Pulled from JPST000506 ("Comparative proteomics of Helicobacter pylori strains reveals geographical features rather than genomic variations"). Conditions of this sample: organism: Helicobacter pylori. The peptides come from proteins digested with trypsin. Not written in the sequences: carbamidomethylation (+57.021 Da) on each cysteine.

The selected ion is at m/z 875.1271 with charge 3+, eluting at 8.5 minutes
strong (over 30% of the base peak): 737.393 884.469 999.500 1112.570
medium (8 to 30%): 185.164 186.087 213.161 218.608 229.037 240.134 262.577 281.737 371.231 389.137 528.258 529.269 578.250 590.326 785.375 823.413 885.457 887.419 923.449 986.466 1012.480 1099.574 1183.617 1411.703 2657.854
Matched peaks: y8 (999.500), y7 (884.469), y9 (1112.570), y6 (737.393), y5 (590.326), y12 (1411.703), y10 (1183.617), b5 (528.258), ISGL internal (371.231)
Call: GDIIEISGLEGKVEALDFFNTSLR (confidence 90%)
Formula: C117H187N29O39
Calculated monoisotopic mass: 2622.3541 Da
Backbone bonds with an ion: 8 of 23
Precursor neutral mass: 2622.359 Da
Residues whose order the peaks leave open: G1-E5, I6-K12, V13-E14, N20-R24